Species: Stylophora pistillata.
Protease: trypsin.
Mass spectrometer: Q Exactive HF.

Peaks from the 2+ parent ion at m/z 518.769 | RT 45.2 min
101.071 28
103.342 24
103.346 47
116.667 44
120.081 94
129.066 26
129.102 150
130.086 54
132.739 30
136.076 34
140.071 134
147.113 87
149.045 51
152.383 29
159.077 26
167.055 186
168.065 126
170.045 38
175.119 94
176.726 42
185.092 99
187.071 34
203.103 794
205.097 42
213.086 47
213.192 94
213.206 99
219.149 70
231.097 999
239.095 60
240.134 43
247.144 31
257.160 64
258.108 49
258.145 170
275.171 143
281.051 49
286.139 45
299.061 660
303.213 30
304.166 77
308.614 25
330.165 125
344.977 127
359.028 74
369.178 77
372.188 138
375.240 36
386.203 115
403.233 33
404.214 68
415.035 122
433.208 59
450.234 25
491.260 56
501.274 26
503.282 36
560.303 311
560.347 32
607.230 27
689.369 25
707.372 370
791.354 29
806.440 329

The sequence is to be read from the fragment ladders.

The uncharged mass of the precursor at m/z 518.769 (2+) is 1035.523 Da.

y series (read from the C-terminus; start 19.018, water plus a proton):
y1 147.113: +128.095 = K
y2 275.171: +128.058 = Q
y3 404.214: +129.043 = E
y4 503.282: +99.068 = V
y5 560.303: +57.021 = G
y6 707.372: +147.069 = F
y7 806.440: +99.068 = V
Intact peptide (MH+) less the final y ion: 230.09 = a gap, perhaps E + T, or M + V

With a proton (1.007) as the starting point, the b ladder from the N-terminus reads:
b2 231.097: +230.090 = a gap, perhaps E + T, or M + V
b3 330.165: +99.068 = V

What the steps support is <230.090>VFGVEQK; they leave the rest open.

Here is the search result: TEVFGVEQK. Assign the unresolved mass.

Gap 230.090 -> TE (230.090)
The whole peptide comes to 1035.524 Da, against 1035.523 measured.

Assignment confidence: confident
Peak annotations: 231.097: b2, 203.103: a2, 707.372: y6, 806.440: y7, 560.303: y5, 258.145: y2-NH3, 129.102: y1-H2O, 275.171: y2, 330.165: b3, 386.203: y3-H2O, 120.081: imm. F, 147.113: y1, 304.166: internal-VFG, 219.149: internal-VF-CO, 404.214: y3, 257.160: y2-H2O, 433.208: internal-EVFG, 130.086: y1-NH3, 258.108: internal-EQ, 213.086: b2-H2O, 286.139: internal-GVE, 205.097: internal-FG, 503.282: y4, 403.233: internal-VFGV, 247.144: internal-VF, 101.071: imm. Q